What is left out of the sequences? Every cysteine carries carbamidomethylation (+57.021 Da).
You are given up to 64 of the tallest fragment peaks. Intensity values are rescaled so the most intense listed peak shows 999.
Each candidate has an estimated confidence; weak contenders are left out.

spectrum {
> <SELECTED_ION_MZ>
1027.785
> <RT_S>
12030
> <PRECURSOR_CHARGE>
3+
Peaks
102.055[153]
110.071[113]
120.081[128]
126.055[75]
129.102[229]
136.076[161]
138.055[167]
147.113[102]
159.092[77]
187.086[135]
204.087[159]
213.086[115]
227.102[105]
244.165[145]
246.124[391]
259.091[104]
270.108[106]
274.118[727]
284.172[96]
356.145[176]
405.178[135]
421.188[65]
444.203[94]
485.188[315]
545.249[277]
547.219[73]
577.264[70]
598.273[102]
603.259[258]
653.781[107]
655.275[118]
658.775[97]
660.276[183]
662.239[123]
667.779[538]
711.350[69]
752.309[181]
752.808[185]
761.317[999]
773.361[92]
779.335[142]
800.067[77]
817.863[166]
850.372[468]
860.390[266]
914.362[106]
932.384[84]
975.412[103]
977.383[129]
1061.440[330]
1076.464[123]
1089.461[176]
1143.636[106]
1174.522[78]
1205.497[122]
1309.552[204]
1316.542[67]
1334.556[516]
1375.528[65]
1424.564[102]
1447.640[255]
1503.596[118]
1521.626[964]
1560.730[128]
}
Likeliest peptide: SWFDKDAPEEEIIPDGYNDSLDTCHK (very high)
Molecular formula: C134H193N33O49S | Bond coverage: 20 of 25 | Protein's organism: Homo sapiens | Observed mass: 3080.333 Da | Order not shown by the fragments: S1-W2, D4-D6, P8-E9, G16-Y17
Assignments: 102.055: immonium E; 110.071: immonium H; 120.081: immonium F; 129.102: y1-H2O+; 136.076: immonium Y; 147.113: y1+; 159.092: immonium W; 213.086: internal PD; 227.102: internal PE; 246.124: a2+; 259.091: internal EE; 270.108: internal PDG; 274.118: b2+; 284.172: y2+; 356.145: internal PEE; 421.188: b3+; 444.203: y3+; 485.188: internal PEEE; 545.249: y4+; 598.273: internal PEEEI; 603.259: b10++; 655.275: y11++; 658.775: b11-H2O++; 660.276: y5+; 662.239: internal PDGYND; 667.779: b11++; 752.309: y13-H2O++; 752.808: y13-NH3++; 761.317: y13++; 773.361: y6+; 779.335: b6+; 817.863: y14++; 850.372: b7+; 860.390: y7+; 975.412: y8+; 1076.464: b9+; 1089.461: y9+; 1205.497: b10+; 1309.552: y11+; 1316.542: b11-H2O+; 1334.556: b11+; 1424.564: y12+; 1447.640: b12+; 1521.626: y13+; 1560.730: b13+

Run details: Sampled organism(s): Homo sapiens. Conditions of this sample: material: ejaculated spermatozoa. Protease for the digest: trypsin. Precursor fragmentation: HCD.